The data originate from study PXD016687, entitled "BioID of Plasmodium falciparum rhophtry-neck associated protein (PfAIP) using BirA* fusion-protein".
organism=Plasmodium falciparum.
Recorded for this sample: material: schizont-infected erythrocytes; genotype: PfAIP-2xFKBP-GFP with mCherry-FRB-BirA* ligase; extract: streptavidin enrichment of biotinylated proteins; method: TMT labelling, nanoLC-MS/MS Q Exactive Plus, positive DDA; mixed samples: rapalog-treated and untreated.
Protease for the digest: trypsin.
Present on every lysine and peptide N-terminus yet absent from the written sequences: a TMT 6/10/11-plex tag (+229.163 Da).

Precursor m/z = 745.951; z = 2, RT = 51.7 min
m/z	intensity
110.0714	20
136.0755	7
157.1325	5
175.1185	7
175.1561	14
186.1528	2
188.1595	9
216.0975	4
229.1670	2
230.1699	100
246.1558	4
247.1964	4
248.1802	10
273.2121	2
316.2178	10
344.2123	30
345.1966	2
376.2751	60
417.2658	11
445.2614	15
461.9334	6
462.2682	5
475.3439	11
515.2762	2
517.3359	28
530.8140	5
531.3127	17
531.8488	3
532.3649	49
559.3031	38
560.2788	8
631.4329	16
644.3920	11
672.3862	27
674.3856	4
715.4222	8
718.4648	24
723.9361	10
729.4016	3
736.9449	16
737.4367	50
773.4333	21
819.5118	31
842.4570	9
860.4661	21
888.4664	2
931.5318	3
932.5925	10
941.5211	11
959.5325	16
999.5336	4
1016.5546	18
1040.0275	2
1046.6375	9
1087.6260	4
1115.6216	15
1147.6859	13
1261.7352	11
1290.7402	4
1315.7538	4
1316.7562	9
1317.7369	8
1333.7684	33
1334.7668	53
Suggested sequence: NTNITSVGVK (99%)
Chemical formula: C59[13C]8H117N15[15N]2O20
Theoretical neutral mass: 1489.8870 Da
Explained intensity: 69%
Bonds covered: 9 of 9
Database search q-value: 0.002
Source protein: Proteasome subunit alpha type-6, putative (PF3D7_0807500, Q8IAR3)
Measured neutral mass: 1489.887 Da
Order not fixed by the main ion series: none
Peaks accounted for:
- intact tag, 230.1699
- y1, 376.2751
- precursor-NH3 2+, 737.4367
- y3, 532.3649
- b3, 559.3031
- y6, 819.5118
- b1, 344.2123
- b4, 672.3862
- y5, 718.4648
- b6, 860.4661
- b5, 773.4333
- b8, 1016.5546
- a3, 531.3127
- b7, 959.5325
- precursor-H2O 2+, 736.9449
- y4, 631.4329
- b2, 445.2614
- b9, 1115.6216
- y9, 1147.6859
- b7-H2O, 941.5211
- a2, 417.2658
- a4, 644.3920
- y2, 475.3439
- y7, 932.5925
- a1, 316.2178
- y8, 1046.6375
- b6-H2O, 842.4570
- internal TN, 216.0975
- b8-NH3, 999.5336
- a9, 1087.6260